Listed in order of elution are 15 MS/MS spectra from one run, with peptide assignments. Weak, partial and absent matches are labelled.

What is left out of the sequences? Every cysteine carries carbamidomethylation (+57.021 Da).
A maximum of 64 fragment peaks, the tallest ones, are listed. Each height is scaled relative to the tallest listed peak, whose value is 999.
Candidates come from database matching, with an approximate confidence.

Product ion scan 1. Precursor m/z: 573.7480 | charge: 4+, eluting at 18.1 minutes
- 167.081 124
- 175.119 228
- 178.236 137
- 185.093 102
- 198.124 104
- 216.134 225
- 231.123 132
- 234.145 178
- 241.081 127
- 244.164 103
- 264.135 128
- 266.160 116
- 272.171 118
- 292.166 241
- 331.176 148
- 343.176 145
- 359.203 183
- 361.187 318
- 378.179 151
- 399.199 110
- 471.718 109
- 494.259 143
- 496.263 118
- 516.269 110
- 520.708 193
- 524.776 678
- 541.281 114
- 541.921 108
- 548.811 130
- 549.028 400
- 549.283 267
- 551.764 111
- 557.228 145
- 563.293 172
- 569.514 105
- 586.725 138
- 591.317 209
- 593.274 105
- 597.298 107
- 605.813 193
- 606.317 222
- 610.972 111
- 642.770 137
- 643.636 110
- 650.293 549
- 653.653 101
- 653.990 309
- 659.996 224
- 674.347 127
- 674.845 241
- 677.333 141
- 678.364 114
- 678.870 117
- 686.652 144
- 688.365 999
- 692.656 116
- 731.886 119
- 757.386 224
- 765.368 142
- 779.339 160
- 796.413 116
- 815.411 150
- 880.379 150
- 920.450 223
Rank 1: RSS[+79.9663]EDKQEMLQTEGSQCAK 50% / RS[+79.9663]SEDKQEMLQTEGSQCAK 40%
Localization is not certain.
Fragment annotation for the leading candidate:
378.179	y3
471.718	b8-H3PO4²⁺
520.708	b8²⁺
557.228	b5-H3PO4
593.274	y5
642.770	b10²⁺
650.293	y6
779.339	y7
880.379	y8

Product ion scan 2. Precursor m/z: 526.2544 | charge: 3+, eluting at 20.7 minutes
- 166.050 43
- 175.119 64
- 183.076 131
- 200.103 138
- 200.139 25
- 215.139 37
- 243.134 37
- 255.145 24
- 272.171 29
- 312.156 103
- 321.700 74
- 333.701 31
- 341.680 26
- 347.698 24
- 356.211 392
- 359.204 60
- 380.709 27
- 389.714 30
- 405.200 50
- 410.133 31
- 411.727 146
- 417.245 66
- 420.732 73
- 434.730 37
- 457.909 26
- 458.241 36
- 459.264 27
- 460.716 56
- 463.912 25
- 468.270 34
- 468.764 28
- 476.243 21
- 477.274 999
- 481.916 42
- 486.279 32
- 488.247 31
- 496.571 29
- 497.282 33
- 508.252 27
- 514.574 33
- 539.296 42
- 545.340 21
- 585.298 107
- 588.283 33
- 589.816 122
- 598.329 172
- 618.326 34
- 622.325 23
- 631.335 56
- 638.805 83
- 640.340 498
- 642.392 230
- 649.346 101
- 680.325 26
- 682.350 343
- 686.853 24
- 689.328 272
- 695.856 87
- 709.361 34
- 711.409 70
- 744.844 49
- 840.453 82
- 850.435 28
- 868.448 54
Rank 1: AQTTARVS[+79.9663]PPESPR 99%
Calculated monoisotopic mass: 1575.7406 Da
Residues the ladder does not order: A1-Q2, A5-S8
Fragment annotation:
175.119	y1
183.076	b2-NH3
200.103	b2
255.145	y2-NH3
272.171	y2
341.680	y6²⁺
359.204	y3
488.247	y4
539.296	y10-H3PO4²⁺
585.298	y5
588.283	y10²⁺
589.816	y11-H3PO4²⁺
638.805	y11²⁺
640.340	y12-H3PO4²⁺
680.325	y12-H2O²⁺
682.350	y6
689.328	y12²⁺
744.844	y13-NH3²⁺
850.435	y8-H3PO4

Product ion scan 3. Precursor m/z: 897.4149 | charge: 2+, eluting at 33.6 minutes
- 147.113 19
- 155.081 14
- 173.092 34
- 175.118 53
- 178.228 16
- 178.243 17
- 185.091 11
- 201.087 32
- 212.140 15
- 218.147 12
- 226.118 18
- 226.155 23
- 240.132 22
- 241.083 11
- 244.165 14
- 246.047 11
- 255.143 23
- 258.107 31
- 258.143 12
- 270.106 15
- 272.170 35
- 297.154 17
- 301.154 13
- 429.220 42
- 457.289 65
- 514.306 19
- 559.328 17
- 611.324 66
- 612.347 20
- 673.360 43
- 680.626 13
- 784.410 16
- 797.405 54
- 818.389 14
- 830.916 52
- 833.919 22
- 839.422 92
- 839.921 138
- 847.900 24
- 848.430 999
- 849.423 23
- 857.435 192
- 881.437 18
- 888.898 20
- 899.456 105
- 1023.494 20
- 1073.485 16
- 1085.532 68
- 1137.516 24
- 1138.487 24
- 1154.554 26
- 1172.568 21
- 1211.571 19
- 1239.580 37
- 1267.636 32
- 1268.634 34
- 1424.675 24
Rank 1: GAGSRLS[+79.9663]WPESEGKPR 80% / GAGS[+79.9663]RLSWPESEGKPR 5%
Localization is not certain.
Fragment annotation for the leading candidate:
175.118	y1
226.155	int. KP
255.143	y2-NH3
272.170	y2
429.220	b5
457.289	y4
611.324	b7-H3PO4
673.360	y6
797.405	b8-H3PO4
848.430	precursor-H3PO4²⁺
881.437	y8-H2O
888.898	precursor-NH3²⁺
899.456	y8
1023.494	b10-H3PO4
1085.532	y9
1154.554	y10-H3PO4
1239.580	b12-H3PO4
1267.636	y11-H3PO4
1268.634	y11-H3PO4+i
1424.675	b14-H3PO4

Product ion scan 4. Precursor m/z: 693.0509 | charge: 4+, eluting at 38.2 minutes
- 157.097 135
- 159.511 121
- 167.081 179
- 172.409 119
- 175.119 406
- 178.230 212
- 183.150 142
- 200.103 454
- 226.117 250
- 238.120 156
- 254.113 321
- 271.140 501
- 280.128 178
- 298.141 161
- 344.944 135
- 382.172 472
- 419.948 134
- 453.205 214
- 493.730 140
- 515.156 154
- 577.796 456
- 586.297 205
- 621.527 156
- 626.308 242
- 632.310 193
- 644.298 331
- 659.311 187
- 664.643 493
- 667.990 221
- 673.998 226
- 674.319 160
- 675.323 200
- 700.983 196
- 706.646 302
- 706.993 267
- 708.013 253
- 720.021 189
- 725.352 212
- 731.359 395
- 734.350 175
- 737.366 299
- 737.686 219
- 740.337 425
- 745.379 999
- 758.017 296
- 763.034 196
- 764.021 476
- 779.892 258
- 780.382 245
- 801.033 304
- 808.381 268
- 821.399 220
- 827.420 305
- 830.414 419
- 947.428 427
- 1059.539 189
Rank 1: [-17.0265]-QAAQATGS[+79.9663]PHTS[+79.9663]PTHGGGRPMPMPVR 80% / [-17.0265]-QAAQAT[+79.9663]GSPHTS[+79.9663]PTHGGGRPMPMPVR 5% / none of these 15%
Localization is not certain.
Fragment annotation for the leading candidate:
175.119	y1
226.117	a3
254.113	b3
271.140	int. AAQ
382.172	b4
453.205	b5
577.796	y11²⁺
664.643	y18³⁺
745.379	y14²⁺
779.892	y15-H3PO4²⁺
827.420	y7
830.414	y16-H3PO4²⁺

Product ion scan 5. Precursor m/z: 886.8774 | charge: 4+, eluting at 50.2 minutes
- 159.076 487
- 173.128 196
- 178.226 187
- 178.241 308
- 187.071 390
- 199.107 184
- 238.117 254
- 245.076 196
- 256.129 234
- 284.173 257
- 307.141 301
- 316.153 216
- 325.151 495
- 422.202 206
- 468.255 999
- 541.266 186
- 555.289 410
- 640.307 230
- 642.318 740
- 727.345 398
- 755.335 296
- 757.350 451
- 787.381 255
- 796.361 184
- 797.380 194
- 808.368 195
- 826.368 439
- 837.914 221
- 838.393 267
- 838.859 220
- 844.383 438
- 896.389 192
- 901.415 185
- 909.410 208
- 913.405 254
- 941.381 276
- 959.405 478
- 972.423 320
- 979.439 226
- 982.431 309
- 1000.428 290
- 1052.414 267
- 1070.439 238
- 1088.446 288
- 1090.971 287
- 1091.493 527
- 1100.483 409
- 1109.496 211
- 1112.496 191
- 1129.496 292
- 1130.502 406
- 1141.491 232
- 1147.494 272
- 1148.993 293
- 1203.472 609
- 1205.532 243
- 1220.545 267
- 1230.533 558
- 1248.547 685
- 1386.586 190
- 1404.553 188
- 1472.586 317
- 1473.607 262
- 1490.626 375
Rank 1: GEGSSSLHASSFTPGTS[+79.9663]PTSVSSLDEDSDSSPSHK 90% / GEGSSSLHASSFTPGTSPT[+79.9663]SVSSLDEDSDSSPSHK 5%
Localization is not certain.
Calculated monoisotopic mass: 3543.4799 Da
Residues the ladder does not order: G1-E2, G3-H8, P14-T19, S20-V21, S22-L24, P32-S33, H34-K35
Fragment annotation for the leading candidate:
159.076	a2
187.071	b2
199.107	int. TP
238.117	int. TPG-H2O
245.076	int. DE
256.129	int. TPG
284.173	y2
468.255	y4
555.289	y5
642.318	y6
755.335	b8
757.350	y7
808.368	b9-H2O
826.368	b9
838.859	y16²⁺
844.383	y8
913.405	b10
941.381	y9-H2O
959.405	y9
972.423	y19-H3PO4²⁺
982.431	b11-H2O
1000.428	b11
1070.439	y10-H2O
1088.446	y10
1129.496	b12-H2O
1130.502	b12-H2O+i
1147.494	b12
1148.993	y22²⁺
1203.472	y11
1220.545	a13
1230.533	b13-H2O
1248.547	b13
1386.586	y13-NH3
1473.607	y14-NH3
1490.626	y14

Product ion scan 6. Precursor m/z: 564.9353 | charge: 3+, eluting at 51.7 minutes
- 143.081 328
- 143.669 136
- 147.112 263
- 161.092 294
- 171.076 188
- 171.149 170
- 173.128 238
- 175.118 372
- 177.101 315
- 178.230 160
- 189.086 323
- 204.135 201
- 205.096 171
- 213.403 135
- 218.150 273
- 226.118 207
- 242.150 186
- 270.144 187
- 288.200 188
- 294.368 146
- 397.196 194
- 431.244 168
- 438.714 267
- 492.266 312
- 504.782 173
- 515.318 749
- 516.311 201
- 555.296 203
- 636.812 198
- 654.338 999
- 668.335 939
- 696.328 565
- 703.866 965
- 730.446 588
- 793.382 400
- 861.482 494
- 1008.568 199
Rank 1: STVS[+79.9663]ETFMSKPSIAK 95%
Calculated monoisotopic mass: 1691.7841 Da
Residues the ladder does not order: S1-T2, V3-E5, S9-K10, P11-I13
Fragment annotation:
147.112	y1
161.092	a2
171.076	b2-H2O
189.086	b2
218.150	y2
270.144	b3-H2O
431.244	y8²⁺
504.782	y9²⁺
515.318	y5
555.296	y10²⁺
654.338	y12-H3PO4²⁺
703.866	y13-H3PO4²⁺
730.446	y7
861.482	y8
1008.568	y9

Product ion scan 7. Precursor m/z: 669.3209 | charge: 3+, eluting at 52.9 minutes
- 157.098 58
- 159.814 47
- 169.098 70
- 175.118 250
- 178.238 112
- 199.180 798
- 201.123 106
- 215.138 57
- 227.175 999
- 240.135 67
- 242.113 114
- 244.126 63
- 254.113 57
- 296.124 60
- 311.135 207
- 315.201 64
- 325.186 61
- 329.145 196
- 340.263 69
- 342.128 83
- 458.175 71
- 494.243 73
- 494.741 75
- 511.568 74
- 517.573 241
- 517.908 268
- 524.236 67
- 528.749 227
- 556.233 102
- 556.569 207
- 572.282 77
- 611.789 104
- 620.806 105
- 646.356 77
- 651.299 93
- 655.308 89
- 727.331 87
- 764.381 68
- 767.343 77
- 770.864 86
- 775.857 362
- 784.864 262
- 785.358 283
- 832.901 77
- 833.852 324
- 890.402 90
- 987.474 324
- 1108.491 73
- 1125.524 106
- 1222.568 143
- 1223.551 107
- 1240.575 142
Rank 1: LLLPGSSPSS[+79.9663]PEDEVKDR 85% / none of these 15%
Calculated monoisotopic mass: 2004.9405 Da
Residues the ladder does not order: P4-S10, P11-D13, E14-D17
Fragment annotation:
175.118	y1
199.180	a2
227.175	b2
242.113	int. PGS
329.145	int. PGSS
340.263	b3
342.128	int. PED
494.243	y8²⁺
494.741	y8²⁺+i
528.749	y9-H3PO4²⁺
646.356	y5
784.864	y15-H3PO4²⁺
833.852	y15²⁺
890.402	y16²⁺
987.474	y8
1240.575	y11-H3PO4

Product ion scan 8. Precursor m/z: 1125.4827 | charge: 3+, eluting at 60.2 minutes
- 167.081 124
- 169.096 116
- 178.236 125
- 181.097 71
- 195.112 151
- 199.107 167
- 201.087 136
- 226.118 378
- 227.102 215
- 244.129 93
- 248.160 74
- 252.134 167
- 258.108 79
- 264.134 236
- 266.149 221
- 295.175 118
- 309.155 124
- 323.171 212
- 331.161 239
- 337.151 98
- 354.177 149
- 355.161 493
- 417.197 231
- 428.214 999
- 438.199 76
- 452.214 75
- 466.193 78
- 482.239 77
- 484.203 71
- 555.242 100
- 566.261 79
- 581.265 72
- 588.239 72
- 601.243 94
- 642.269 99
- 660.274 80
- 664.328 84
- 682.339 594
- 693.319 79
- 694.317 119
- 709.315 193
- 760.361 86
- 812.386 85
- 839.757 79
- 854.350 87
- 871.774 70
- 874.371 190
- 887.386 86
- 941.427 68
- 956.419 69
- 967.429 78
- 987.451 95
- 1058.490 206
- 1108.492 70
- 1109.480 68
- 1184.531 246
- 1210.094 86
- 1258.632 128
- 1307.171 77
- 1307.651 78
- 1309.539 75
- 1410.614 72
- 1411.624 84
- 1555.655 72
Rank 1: MDEQRVDLAGS[+79.9663]PEQEASGLPDPQQQCPPGAS 80% / MDEQRVDLAGSPEQEAS[+79.9663]GLPDPQQQCPPGAS 5%
Localization is not certain.
Fragment annotation for the leading candidate:
226.118	int. PGA
252.134	int. PPG
323.171	int. PPGA
331.161	y4
337.151	int. PEQ-H2O
354.177	int. PQQ
355.161	int. PEQ
428.214	y5
438.199	int. PDPQ
484.203	int. PEQE
555.242	int. PEQEA
588.239	y6
642.269	b5-H2O
660.274	b5
694.317	int. PDPQQQ
874.371	b7
987.451	b8
1058.490	b9
1184.531	b11-H3PO4
1410.614	b13-H3PO4
1411.624	b13-H3PO4+i
1555.655	y29-H2O²⁺

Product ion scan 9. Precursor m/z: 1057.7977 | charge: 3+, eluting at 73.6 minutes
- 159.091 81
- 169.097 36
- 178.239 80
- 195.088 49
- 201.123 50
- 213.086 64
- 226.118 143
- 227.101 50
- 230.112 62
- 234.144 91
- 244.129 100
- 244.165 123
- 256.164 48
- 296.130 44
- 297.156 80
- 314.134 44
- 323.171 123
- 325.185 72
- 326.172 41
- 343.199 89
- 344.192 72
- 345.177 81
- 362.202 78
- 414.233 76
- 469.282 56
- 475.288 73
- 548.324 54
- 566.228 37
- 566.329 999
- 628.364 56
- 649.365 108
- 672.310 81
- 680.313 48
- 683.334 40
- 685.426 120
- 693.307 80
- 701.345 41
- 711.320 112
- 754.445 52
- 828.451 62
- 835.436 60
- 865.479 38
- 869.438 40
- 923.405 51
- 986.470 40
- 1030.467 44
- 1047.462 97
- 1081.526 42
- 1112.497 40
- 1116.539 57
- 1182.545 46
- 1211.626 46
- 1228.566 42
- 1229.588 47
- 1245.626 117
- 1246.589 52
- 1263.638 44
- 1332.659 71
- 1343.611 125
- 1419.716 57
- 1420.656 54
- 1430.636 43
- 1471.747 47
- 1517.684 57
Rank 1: GHTQTWPDTSS[+79.9663]PEVMQTQVES[+79.9663]PLLQSK 50% / GHTQTWPDTSSPEVMQT[+79.9663]QVES[+79.9663]PLLQSK 25% / GHTQTWPDTS[+79.9663]SPEVMQTQVES[+79.9663]PLLQSK 10% / GHTQTWPDT[+79.9663]SSPEVMQTQVES[+79.9663]PLLQSK 5%
Localization is not certain.
Fragment annotation for the leading candidate:
159.091	Imm-W
195.088	b2
234.144	y2
296.130	b3
314.134	int. PDT
326.172	int. PEV
344.192	y3-H2O
345.177	y3-NH3
362.202	y3
475.288	y4
685.426	y6
693.307	b6-H2O
711.320	b6
754.445	y7-H3PO4
923.405	b8
1420.656	y12-NH3

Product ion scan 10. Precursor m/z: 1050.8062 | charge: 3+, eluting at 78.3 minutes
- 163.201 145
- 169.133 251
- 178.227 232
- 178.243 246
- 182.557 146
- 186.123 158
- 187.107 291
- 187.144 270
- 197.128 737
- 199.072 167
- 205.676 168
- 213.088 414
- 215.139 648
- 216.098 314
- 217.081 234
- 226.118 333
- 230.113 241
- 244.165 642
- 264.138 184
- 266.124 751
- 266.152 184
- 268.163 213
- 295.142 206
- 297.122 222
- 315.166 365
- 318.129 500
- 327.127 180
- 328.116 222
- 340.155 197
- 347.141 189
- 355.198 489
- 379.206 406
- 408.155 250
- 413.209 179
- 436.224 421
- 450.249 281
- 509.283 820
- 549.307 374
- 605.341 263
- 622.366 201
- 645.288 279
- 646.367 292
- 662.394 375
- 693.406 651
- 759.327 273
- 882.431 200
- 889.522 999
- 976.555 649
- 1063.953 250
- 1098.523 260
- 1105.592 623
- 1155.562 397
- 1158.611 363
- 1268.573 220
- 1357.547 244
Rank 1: LTES[+79.9663]MTNVLEGDSMDQDVESPVAIHQPK 35% / LTESMTNVLEGDS[+79.9663]MDQDVESPVAIHQPK 30% / LTESMT[+79.9663]NVLEGDSMDQDVESPVAIHQPK 15% / none of these 20%
Localization is not certain.
Fragment annotation for the leading candidate:
187.144	a2
197.128	b2-H2O
199.072	int. ES-H2O
215.139	b2
216.098	int. TN
217.081	int. ES
226.118	int. QP
244.165	y2
266.124	int. HQ
268.163	int. PVA
315.166	int. TNV
355.198	y3-NH3
379.206	int. IHQ
509.283	y4
605.341	y5-NH3
622.366	y5
645.288	b6-H3PO4
646.367	int. PVAIHQ
693.406	y6
759.327	b7-H3PO4
889.522	y8
976.555	y9
1105.592	y10

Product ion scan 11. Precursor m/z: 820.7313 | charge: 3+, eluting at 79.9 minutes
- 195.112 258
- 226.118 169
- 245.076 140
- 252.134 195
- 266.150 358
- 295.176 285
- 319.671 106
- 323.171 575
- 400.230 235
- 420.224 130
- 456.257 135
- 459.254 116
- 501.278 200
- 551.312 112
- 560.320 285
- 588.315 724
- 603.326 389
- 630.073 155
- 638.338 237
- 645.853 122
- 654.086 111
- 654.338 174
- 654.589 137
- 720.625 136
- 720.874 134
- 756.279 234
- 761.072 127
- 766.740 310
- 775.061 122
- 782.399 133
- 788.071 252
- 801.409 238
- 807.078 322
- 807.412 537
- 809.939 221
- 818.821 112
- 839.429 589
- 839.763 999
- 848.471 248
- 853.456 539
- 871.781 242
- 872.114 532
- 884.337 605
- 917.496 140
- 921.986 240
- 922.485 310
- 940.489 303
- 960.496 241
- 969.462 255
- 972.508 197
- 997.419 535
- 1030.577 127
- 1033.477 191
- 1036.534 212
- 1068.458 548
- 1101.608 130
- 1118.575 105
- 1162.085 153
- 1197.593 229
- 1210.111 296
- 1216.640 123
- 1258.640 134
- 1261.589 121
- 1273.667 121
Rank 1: RGIEFPM[+15.9949]ADLDALS[+79.9663]PIHTPQR 99%
Calculated monoisotopic mass: 2459.1668 Da
Residues the ladder does not order: R1-E4, P6-D9, L10-D11, A12-S14, P15-I16, P19-R21
Fragment annotation:
319.671	y5²⁺
400.230	y3
456.257	b4
459.254	y8-H3PO4²⁺
501.278	y4
551.312	y10-H3PO4²⁺
603.326	b5
638.338	y5
788.071	precursor-H3PO4³⁺
848.471	y7
917.496	y8-H3PO4
1030.577	y9-H3PO4
1033.477	b9
1101.608	y10-H3PO4
1197.593	b11-CH4SO
1216.640	y11-H3PO4
1261.589	b11

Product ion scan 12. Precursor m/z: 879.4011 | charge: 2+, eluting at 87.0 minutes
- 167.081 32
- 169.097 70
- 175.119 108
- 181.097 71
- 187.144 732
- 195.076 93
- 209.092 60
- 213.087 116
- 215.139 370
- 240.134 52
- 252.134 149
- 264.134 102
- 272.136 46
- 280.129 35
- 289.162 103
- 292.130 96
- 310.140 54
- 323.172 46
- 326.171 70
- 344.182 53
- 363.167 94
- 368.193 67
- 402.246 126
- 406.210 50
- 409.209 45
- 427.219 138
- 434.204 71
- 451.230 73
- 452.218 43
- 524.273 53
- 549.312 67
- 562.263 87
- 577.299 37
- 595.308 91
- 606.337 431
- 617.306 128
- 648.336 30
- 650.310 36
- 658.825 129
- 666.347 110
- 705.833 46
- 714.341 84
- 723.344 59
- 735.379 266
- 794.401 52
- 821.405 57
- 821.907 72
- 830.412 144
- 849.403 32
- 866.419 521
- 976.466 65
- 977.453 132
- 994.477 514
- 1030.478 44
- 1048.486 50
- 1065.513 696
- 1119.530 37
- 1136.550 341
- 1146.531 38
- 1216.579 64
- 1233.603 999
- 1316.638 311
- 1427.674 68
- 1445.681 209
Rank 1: TLET[+79.9663]PAAQMEGFLNR 99%
Calculated monoisotopic mass: 1756.7855 Da
Residues the ladder does not order: T1-L2
Fragment annotation:
169.097	int. PA
175.119	y1
187.144	a2
215.139	b2
240.134	int. PAA
272.136	y2-NH3
289.162	y2
326.171	b3-H2O
344.182	b3
368.193	int. PAAQ
402.246	y3
427.219	b4-H3PO4
524.273	b5-H3PO4
549.312	y4
595.308	b6-H3PO4
606.337	y5
617.306	y11²⁺
658.825	y12-H3PO4²⁺
666.347	b7-H3PO4
723.344	y13-H3PO4²⁺
735.379	y6
794.401	b8-H3PO4
830.412	precursor-H3PO4²⁺
866.419	y7
976.466	y8-H2O
977.453	y8-NH3
994.477	y8
1048.486	y9-NH3
1065.513	y9
1119.530	y10-NH3
1136.550	y10
1216.579	y11-NH3
1233.603	y11
1316.638	y12-H3PO4
1445.681	y13-H3PO4

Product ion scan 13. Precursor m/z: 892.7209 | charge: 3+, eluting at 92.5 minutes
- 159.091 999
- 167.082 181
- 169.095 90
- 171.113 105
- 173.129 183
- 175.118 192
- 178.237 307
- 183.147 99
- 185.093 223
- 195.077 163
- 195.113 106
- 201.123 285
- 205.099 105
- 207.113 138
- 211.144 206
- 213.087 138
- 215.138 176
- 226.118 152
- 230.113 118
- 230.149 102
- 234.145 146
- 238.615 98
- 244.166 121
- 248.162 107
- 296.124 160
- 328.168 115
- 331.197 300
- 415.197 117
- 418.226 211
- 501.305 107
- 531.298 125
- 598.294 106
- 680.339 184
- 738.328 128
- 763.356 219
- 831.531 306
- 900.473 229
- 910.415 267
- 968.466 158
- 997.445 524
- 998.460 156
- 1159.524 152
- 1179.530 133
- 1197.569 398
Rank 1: DLWPMVS[+79.9663]PEDTQSLSFSEESPSK 85% / none of these 15%
Calculated monoisotopic mass: 2675.1350 Da
Residues the ladder does not order: D1-W3, P4-Q12, S13-L14, F16-E19, S22-K23
Fragment annotation:
159.091	Imm-W
167.082	int. SP-H2O
185.093	int. SP
201.123	a2
230.113	int. TQ
234.145	y2
328.168	int. PMV
331.197	y3
415.197	b3
418.226	y4
910.415	y8
997.445	y9
1197.569	y11

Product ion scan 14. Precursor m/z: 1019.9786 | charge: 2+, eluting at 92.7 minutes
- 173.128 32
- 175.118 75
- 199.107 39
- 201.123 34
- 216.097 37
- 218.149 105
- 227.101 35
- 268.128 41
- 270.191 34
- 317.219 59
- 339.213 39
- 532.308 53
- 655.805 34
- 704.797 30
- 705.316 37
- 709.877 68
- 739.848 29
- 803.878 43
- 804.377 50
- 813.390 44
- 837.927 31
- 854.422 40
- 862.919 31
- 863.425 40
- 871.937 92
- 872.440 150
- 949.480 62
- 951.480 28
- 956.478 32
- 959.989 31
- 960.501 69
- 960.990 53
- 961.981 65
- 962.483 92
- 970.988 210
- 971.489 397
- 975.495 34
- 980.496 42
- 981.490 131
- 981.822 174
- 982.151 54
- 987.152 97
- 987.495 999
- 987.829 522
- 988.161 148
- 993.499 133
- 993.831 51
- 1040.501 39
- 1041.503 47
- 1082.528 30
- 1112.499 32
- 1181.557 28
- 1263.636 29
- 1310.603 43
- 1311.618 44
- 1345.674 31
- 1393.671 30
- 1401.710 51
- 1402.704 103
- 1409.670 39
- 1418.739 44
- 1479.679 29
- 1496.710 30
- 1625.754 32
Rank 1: TPS[+79.9663]EAERWLEEVSQVAK 95%
Calculated monoisotopic mass: 2037.9409 Da
Residues the ladder does not order: T1-P2, S3-E11, S13-Q14, A16-K17
Fragment annotation:
199.107	b2
201.123	y2-NH3
218.149	y2
268.128	b3-H3PO4
317.219	y3
532.308	y5
655.805	b11-H3PO4²⁺
704.797	b11²⁺
871.937	y15-H3PO4²⁺
872.440	y8-NH3
970.988	precursor-H3PO4²⁺
971.489	precursor-H3PO4²⁺+i
1181.557	b10-H3PO4
1310.603	b11-H3PO4
1311.618	b11-H3PO4+i
1409.670	b12-H3PO4
1496.710	b13-H3PO4

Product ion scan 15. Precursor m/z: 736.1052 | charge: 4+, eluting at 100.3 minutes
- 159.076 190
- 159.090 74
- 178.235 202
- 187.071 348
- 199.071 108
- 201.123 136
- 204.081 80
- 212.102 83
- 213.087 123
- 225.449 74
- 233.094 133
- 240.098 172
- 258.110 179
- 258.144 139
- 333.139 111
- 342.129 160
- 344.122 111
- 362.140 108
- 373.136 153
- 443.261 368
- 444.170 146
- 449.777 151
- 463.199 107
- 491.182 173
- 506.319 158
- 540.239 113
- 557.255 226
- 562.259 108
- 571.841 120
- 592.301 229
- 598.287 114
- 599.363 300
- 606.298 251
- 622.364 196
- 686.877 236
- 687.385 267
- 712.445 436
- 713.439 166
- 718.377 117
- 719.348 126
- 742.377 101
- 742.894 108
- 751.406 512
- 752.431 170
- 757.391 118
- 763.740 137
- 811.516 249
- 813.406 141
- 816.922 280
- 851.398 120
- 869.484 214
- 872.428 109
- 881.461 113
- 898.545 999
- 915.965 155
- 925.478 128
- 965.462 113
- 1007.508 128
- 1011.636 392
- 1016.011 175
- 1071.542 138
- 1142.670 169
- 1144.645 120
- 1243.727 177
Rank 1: ADEQLKQSLS[+79.9663]EMEETMLSVLRPAQK 75% / ADEQLKQS[+79.9663]LSEMEETMLSVLRPAQK 25%
Localization is not certain.
Fragment annotation for the leading candidate:
159.076	a2
187.071	b2
201.123	int. SL
233.094	int. TM
240.098	int. EQ-H2O
258.110	int. EQ
258.144	y2-NH3
362.140	int. ETM
373.136	int. DEQ
443.261	y4
444.170	b4
449.777	y8²⁺
491.182	int. MEET
506.319	y9²⁺
557.255	b5
571.841	y10²⁺
599.363	y5
606.298	b11-H3PO4²⁺
622.364	y11²⁺
686.877	y12²⁺
712.445	y6
742.894	y13-NH3²⁺
751.406	y13²⁺
811.516	y7
813.406	b7
816.922	y14²⁺
898.545	y8
915.965	y16-H3PO4²⁺
1011.636	y9
1016.011	y18-H3PO4²⁺
1142.670	y10
1243.727	y11

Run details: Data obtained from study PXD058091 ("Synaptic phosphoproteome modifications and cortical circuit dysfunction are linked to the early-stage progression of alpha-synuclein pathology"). Sample from Mus musculus. Experimental condition: strain: C57; material: sensorimotor cortex homogenate; treatment: alpha-synuclein preformed fibrils; time: 3 months post-injection; extract: phosphopeptide enrichment (PolyMAC). Digestion protease: trypsin. Instrument = Orbitrap Fusion Lumos; fragmentation = HCD.